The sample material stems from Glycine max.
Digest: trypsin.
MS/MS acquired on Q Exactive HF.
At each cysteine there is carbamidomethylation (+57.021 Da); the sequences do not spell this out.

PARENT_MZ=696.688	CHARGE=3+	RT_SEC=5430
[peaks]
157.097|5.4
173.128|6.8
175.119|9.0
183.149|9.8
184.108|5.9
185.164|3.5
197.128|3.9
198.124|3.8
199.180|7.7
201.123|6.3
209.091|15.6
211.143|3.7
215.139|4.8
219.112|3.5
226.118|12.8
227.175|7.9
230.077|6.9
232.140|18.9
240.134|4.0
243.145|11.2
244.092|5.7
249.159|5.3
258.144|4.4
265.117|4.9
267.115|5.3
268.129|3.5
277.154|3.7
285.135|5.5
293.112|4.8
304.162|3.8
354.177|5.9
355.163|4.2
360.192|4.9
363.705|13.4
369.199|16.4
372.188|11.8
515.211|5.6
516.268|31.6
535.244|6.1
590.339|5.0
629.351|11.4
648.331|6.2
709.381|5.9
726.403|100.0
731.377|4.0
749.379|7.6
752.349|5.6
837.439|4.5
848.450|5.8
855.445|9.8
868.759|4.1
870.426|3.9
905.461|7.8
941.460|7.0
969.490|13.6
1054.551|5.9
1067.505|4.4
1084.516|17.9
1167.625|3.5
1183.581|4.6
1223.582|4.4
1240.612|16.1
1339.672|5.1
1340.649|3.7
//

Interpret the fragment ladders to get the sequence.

The precursor has m/z 696.688 and charge 3+, which gives a neutral mass of 2087.042 Da.

y series read C-terminus first; origin at water plus a proton (19.018):
y1 175.119: +156.101 = R
y2 232.140: +57.021 = G
y3 369.199: +137.059 = H
y4 516.268: +147.069 = F
y5 629.351: +113.083 = L/I
y6 726.403: +97.052 = P
y7 855.445: +129.042 = E
y8 969.490: +114.045 = N
y9 1084.516: +115.026 = D
y10 1183.581: +99.065 = V
y11 1240.612: +57.031 = G
y12 1339.672: +99.060 = V
Remainder from the last y ion to MH+: 748.38 = unidentified residues

b series, read from the N-terminus, beginning at a proton (1.007):
b2 243.145: +242.138 = a gap (could be E + L/I, or K + N, in either order)
b3 372.188: +129.043 = E
b5 648.331: +276.143 = a gap (could be L/I + Y, in either order)
b6 749.379: +101.048 = T
b7 848.450: +99.071 = V

Putting the steps together: [gap 242.138]E[gap 276.143]TVGVDNEPLFHGR. This is not a full sequence. Leu and Ile weigh the same, so both are written L.

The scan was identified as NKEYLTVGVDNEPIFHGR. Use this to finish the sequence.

NK weighs 242.138, for the gap of 242.138.
YL weighs 276.147, for the gap of 276.143.
Calculated mass 2087.044 Da; observed 2087.042 Da.

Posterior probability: 99%
Fragment annotation: internal VG at 157.097 | internal TV-CO at 173.128 | y(1) at 175.119 | internal PI-CO at 183.149 | internal LT-H2O at 197.128 | internal TV at 201.123 | internal PI at 211.143 | internal LT at 215.139 | b(2)-NH3 at 226.118 | internal DN at 230.077 | y(2) at 232.140 | internal KE-H2O at 240.134 | b(2) at 243.145 | internal NE at 244.092 | internal YL-CO at 249.159 | internal KE at 258.144 | internal EY-CO at 265.117 | b(4)++ at 268.129 | internal YL at 277.154 | internal FH at 285.135 | internal EY at 293.112 | b(3)-H2O at 354.177 | b(3)-NH3 at 355.163 | y(6)++ at 363.705 | y(3) at 369.199 | b(3) at 372.188 | y(4) at 516.268 | y(5) at 629.351 | b(5) at 648.331 | y(6)-NH3 at 709.381 | y(6) at 726.403 | b(6)-H2O at 731.377 | b(6) at 749.379 | y(7)-H2O at 837.439 | b(7) at 848.450 | y(7) at 855.445 | y(8) at 969.490 | y(9) at 1084.516 | y(10) at 1183.581 | y(11)-NH3 at 1223.582 | y(11) at 1240.612 | y(12) at 1339.672